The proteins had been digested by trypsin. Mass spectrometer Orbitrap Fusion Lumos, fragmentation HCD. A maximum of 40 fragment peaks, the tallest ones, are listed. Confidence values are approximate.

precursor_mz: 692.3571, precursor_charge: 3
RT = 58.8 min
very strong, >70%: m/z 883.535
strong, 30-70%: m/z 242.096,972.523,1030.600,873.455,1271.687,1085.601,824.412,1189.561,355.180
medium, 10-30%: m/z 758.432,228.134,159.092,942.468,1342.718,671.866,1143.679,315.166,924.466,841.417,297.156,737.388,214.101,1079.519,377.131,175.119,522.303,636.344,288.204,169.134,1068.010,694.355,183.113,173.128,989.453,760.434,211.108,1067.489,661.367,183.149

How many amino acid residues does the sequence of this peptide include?
17 residues long.

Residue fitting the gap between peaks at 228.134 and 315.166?
Gap of 87.032 observed, consistent with residue mass 87.032 for serine (S).

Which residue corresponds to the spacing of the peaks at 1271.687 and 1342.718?
Between the peaks lies a gap of 71.031, matching alanine (A), for which the residue mass is 71.037.

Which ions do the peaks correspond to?
175.119 y1, 288.204 y2, 522.303 y4, 758.432 y6, 873.455 y7, 972.523 y8, 1085.601 y9, 1271.687 y10, 636.344 y10^2+, 1342.718 y11, 671.866 y11^2+, 737.388 y12^2+, 824.412 y13^2+, 924.466 y15^2+, 228.134 b2, 315.166 b3, 211.108 b2-17, 297.156 b3-18, 942.468 b16-17^2+, 377.131 int C[Propionamide]MA, 159.092 immonium W

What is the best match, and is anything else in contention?
LNSLC[Propionamide]MAWLVDHVYAIR, very likely

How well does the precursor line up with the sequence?
The expected m/z is 692.3570, making the error +0.1 ppm.